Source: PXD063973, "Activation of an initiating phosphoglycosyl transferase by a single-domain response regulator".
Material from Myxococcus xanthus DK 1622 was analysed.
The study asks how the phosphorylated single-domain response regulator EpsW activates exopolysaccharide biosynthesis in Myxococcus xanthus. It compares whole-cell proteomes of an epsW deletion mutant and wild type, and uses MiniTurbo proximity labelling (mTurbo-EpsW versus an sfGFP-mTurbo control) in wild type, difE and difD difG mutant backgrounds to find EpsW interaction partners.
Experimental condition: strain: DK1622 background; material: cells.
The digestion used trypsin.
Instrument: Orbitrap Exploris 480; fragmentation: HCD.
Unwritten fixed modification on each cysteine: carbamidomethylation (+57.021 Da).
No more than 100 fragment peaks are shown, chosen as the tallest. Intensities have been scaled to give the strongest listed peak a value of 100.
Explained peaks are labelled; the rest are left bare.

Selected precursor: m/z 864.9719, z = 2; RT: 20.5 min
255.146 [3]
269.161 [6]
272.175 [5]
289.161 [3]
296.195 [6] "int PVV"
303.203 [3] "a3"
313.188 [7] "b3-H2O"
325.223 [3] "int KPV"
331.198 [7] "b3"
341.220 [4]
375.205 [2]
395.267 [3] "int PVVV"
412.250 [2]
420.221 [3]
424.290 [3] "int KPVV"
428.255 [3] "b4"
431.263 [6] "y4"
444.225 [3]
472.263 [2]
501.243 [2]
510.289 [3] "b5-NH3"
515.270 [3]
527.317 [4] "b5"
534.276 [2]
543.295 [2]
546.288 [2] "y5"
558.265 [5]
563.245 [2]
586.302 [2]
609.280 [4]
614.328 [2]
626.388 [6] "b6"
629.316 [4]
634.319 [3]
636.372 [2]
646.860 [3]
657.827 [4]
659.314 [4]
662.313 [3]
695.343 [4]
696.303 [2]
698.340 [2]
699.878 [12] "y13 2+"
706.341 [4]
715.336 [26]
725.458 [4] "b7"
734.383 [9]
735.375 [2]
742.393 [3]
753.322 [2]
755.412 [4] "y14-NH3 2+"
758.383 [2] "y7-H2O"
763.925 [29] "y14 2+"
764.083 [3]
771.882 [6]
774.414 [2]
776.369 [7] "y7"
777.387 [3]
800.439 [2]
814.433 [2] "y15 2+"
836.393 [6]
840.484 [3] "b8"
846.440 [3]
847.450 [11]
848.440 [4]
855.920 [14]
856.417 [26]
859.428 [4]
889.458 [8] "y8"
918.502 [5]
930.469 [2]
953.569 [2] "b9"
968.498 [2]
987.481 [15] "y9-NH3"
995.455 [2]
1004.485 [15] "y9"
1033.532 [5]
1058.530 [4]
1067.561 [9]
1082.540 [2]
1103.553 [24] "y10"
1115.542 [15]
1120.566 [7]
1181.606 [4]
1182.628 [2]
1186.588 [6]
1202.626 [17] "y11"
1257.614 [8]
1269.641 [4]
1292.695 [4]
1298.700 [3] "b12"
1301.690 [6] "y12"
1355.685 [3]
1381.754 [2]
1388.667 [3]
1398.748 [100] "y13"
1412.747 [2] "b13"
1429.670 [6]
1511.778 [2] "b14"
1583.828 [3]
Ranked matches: {"TTKPVVVDITEDNVAK": "99%"}
Calculated mass: 1727.9305 Da
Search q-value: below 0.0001
From protein: Serine/threonine protein kinase (MXAN_4700, Q1D3A7)
Residues whose order the peaks leave open: T10-E11, A15-K16
Probably mixed in: AAVVMAAGAGATVTGPDNR, 2+, precursor 864.94. Ions: 289.161 y2, 341.220 b4, 501.243 y4, 543.295 b6, 558.265 y5, 659.314 y6, 742.393 b9, 859.428 y8, 930.469 y9, 1115.542 y12, 1186.588 y13, 1257.614 y14, 1388.667 y15